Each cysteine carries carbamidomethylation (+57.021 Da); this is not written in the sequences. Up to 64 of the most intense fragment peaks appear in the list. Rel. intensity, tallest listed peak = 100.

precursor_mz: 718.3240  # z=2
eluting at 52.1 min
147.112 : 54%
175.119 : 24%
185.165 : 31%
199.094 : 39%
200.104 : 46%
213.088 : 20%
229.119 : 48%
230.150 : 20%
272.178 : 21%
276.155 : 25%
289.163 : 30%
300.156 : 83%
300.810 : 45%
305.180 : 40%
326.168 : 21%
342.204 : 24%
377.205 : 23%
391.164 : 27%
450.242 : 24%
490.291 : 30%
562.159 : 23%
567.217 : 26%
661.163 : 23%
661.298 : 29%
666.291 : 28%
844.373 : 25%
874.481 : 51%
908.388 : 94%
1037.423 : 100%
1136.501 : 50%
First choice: ADIVENQVM[+31.9898]DNR (prob. 90%)
PTMs: dioxidation on M9
Elemental formula: C56H94N18O24S
Cleavages seen: 7 of 11
Order not fixed by the main ion series: A1-I3, N6-Q7, M9-D10
Peak labels: 175.12 y1, 289.16 y2, 300.16 b3, 342.20 internal IVE, 391.16 internal QVM[+31.9898], 567.22 y4, 666.29 y5, 908.39 y7, 1037.42 y8, 1136.50 y9

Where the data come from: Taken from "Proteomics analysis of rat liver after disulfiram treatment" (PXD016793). Sampled organism(s): Rattus norvegicus. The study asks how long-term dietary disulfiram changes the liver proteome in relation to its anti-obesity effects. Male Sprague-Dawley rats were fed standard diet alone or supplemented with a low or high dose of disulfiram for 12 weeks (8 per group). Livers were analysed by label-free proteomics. The enzyme used for digestion was trypsin. The peptide ions were fragmented by HCD; the mass spectrometer was Q Exactive.